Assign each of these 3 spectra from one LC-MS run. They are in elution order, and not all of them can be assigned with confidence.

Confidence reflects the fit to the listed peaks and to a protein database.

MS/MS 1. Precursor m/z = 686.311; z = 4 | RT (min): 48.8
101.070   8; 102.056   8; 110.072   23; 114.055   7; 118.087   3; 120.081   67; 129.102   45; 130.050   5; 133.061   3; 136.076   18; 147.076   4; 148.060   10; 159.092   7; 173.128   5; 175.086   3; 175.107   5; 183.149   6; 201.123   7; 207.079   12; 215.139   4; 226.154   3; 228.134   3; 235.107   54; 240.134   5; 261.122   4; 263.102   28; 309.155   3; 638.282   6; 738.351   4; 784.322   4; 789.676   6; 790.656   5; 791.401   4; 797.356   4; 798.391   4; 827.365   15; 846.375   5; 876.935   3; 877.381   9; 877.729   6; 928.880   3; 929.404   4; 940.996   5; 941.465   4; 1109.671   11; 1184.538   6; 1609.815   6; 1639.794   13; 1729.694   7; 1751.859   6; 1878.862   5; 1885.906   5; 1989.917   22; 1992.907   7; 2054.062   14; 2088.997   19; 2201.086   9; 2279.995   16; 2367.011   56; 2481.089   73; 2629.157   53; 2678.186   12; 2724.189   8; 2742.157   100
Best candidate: (+42.01)-AFDSTWKVDRSENYDKFM(+15.99)EKMG [weak, 60%]
Ions assigned:
imm F	120.081
y21	2629.157
imm Y	136.076
y2	207.079
imm E	102.056
imm W	159.092
y16	1992.907
b1	114.055
b2	261.122

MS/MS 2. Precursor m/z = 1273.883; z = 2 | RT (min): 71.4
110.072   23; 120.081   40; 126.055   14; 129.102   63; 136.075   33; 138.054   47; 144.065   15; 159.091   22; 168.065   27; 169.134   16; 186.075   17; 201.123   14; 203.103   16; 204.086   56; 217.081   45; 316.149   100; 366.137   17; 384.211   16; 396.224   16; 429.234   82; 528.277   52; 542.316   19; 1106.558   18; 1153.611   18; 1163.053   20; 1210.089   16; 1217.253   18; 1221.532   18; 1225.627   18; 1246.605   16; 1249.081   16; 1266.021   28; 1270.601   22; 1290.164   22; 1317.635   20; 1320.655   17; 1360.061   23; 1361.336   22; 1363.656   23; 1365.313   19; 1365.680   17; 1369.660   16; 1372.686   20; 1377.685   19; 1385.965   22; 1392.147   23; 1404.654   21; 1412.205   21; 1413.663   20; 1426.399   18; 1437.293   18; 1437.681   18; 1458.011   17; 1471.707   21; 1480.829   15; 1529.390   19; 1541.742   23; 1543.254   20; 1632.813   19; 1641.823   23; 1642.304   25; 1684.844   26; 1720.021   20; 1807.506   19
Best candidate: no reliable match

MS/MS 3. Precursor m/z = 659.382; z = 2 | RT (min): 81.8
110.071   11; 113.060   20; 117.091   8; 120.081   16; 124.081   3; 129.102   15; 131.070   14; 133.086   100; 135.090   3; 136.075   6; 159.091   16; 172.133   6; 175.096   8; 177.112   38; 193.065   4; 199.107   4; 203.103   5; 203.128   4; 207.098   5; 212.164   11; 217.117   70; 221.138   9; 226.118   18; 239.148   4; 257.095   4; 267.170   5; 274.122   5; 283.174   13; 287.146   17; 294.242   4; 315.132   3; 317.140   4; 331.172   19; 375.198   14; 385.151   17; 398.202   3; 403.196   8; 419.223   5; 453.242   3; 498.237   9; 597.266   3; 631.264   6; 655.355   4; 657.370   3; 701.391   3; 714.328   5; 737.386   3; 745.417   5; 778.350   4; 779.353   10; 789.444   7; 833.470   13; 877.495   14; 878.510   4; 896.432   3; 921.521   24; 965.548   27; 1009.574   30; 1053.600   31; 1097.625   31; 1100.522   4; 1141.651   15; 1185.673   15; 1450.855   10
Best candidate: no reliable match

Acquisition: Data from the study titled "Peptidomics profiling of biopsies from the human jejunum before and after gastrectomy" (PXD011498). Species sampled: Homo sapiens. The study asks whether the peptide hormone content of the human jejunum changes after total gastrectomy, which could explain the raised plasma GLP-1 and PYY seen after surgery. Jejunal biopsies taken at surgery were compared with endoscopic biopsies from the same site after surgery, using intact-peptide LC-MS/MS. Conditions of this sample: material: jejunum biopsy tissue; extract: peptides, guanidine HCl homogenate, acetonitrile precipitation, HLB solid phase extraction, reduced and alkylated. Which protease was used? None; the peptides were measured undigested. The instrument used was Q Exactive.